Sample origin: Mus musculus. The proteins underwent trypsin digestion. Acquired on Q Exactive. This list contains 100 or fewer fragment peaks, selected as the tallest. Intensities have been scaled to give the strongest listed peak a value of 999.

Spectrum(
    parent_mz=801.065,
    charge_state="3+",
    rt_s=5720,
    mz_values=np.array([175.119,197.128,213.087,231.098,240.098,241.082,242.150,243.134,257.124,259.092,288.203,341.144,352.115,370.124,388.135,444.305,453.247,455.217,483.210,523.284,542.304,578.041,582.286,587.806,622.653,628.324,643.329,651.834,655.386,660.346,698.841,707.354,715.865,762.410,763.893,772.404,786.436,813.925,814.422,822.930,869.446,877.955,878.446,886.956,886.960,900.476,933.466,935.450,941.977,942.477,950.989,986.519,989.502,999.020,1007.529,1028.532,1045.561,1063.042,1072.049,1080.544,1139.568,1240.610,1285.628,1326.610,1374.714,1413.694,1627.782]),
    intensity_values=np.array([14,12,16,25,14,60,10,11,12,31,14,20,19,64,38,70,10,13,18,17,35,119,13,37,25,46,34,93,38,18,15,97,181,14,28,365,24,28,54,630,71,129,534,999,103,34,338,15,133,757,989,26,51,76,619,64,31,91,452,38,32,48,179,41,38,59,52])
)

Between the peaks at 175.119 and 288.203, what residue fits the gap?
The gap is 113.084, which matches leucine or isoleucine (L/I), residue mass 113.084.

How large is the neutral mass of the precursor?
Result 2400.173 Da; calc: (m/z − 1.00728) × 3.

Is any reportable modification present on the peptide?
No, nothing to report.

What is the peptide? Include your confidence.
EEELQQTLQQEQNMLDRLR (0.99)

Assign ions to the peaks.
175.119 (y1), 231.098 (a2), 241.082 (b2-18), 242.150 (internal LQ), 243.134 (internal EL), 257.124 (internal QQ), 259.092 (b2), 288.203 (y2), 370.124 (b3-18), 388.135 (b3), 444.305 (y3), 483.210 (b4-18), 523.284 (y8^2), 542.304 (y4-17), 587.806 (y9^2), 651.834 (y10^2), 655.386 (y5-17), 707.354 (y11-17^2), 715.865 (y11^2), 763.893 (y12-17^2), 772.404 (y12^2), 786.436 (y6-17), 813.925 (y13-18^2), 814.422 (y13-17^2), 822.930 (y13^2), 877.955 (y14-18^2), 878.446 (y14-17^2), 886.956 (y14^2), 900.476 (y7-17), 941.977 (y15-18^2), 942.477 (y15-17^2), 950.989 (y15^2), 999.020 (y16-17^2), 1007.529 (y16^2), 1028.532 (y8-17), 1045.561 (y8), 1063.042 (y17-18^2), 1072.049 (y17^2), 1285.628 (y10-17), 1413.694 (y11-17)

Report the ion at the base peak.
You are looking at y14^2 at m/z 886.956, which corresponds to the last 14 residues (QTLQQEQNMLDRLR), charge 2+.